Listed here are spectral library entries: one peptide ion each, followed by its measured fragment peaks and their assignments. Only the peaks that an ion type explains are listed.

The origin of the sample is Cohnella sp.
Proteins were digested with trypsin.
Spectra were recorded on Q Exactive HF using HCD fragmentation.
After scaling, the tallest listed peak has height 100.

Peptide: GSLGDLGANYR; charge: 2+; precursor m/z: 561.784
peak(136.076, 38) <immonium Y>
peak(175.120, 46) <y1>
peak(240.134, 41) <b3-H2O>
peak(258.145, 10) <b3>
peak(286.141, 21) <internal LGD>
peak(347.192, 14) <y6++>
peak(412.184, 10) <b5-H2O>
peak(452.227, 10) <y3>
peak(523.268, 20) <y4>
peak(533.275, 39) <y10++>
peak(580.285, 100) <y5>
peak(693.370, 51) <y6>
peak(865.418, 99) <y8>
Match confidence: firm, 99%

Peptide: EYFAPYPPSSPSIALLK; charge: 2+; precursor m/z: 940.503
peak(120.081, 32) <immonium F>
peak(129.102, 7) <y1-H2O>
peak(130.087, 4) <y1-NH3>
peak(136.076, 9) <immonium Y>
peak(147.113, 10) <y1>
peak(233.129, 13) <internal PY-CO>
peak(260.197, 5) <y2>
peak(261.126, 9) <internal PY>
peak(265.119, 11) <a2>
peak(293.114, 28) <b2>
peak(422.172, 24) <b3-H2O>
peak(440.183, 27) <b3>
peak(493.211, 8) <b4-H2O>
peak(511.219, 11) <b4>
peak(555.333, 100) <y11++>
peak(608.277, 4) <b5>
peak(685.391, 4) <y13++>
peak(720.913, 6) <y14++>
peak(741.499, 6) <y7>
peak(771.335, 5) <b6>
peak(1012.609, 14) <y10>
peak(1109.659, 79) <y11>
peak(1272.732, 7) <y12>
peak(1369.777, 40) <y13>
Match confidence: firm, 99%

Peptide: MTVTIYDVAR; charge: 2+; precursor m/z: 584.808
peak(104.054, 30) <immonium M>
peak(136.076, 20) <immonium Y>
peak(175.119, 38) <y1>
peak(205.100, 31) <a2>
peak(215.085, 58) <b2-H2O>
peak(233.096, 43) <b2>
peak(314.154, 23) <b3-H2O>
peak(345.226, 22) <y3>
peak(415.201, 20) <b4-H2O>
peak(460.253, 15) <y4>
peak(623.316, 63) <y5>
peak(736.402, 42) <y6>
peak(837.447, 100) <y7>
peak(936.515, 55) <y8>
peak(1037.561, 18) <y9>
Match confidence: firm, 99%

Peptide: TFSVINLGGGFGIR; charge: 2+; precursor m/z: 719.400
peak(120.081, 77) <immonium F>
peak(175.120, 39) <y1>
peak(200.140, 28) <internal IN-CO>
peak(221.129, 85) <a2>
peak(228.135, 19) <internal IN>
peak(249.124, 34) <b2>
peak(288.202, 10) <y2>
peak(318.146, 57) <b3-H2O>
peak(336.156, 28) <b3>
peak(345.225, 11) <y3>
peak(417.213, 43) <b4-H2O>
peak(549.316, 9) <y5>
peak(606.333, 22) <y6>
peak(663.357, 87) <y7>
peak(776.436, 35) <y8>
peak(890.487, 100) <y9>
peak(1003.576, 76) <y10>
peak(1102.644, 18) <y11>
peak(1189.681, 50) <y12>
Match confidence: firm, 99%